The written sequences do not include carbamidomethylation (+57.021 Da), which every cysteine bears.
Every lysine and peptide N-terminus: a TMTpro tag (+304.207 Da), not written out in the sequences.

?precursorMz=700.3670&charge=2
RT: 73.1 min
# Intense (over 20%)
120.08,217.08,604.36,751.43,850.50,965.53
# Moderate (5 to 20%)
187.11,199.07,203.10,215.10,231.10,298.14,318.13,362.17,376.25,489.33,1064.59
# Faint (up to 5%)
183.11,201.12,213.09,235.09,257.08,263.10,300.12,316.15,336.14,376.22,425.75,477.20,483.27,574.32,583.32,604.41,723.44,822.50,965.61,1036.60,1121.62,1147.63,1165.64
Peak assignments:
- y2 +ES, 235.09
- y3 +T, 336.14
- b1 +A, 376.25
- b2 +I, 489.33
- b3 +D, 604.36
- b4 +F, 751.43
- b5 +V, 850.50
- b6 +D, 965.53
- b7 +V, 1064.59
- b8 +T, 1165.64
- y2-H2O, 217.08
- y3-H2O, 318.13
- b8-H2O, 1147.63
- a4, 723.44
- a5, 822.50
- a7, 1036.60
- int VT-H2O, 183.11
- int VD-CO, 187.11
- int VT, 201.12
- int TE-CO, 203.10
- int TE-H2O, 213.09
- int VD, 215.10
- int TE, 231.10
- int DF, 263.10
- int DVT-H2O, 298.14
- int DVT, 316.15
- int DFV, 362.17
- int DFVD, 477.20
- immonium F, 120.08
First choice: AIDFVDVTES (firm)
Molecular formula: C56[13C]7H99N11[15N]2O22 | Explained intensity: 93% | Bonds covered: 8 of 9 | Protein: Glutamine amidotransferase-like class 1 domain-containing protein 1 (Gatd1, Q8BFQ8) | Position in protein: 50-59

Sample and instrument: Species: Mus musculus. Recorded for this sample: extract: streptavidin-enriched biotinylated proteins; fraction: fraction 1. Digestion enzyme: trypsin. Spectra were acquired by HCD fragmentation.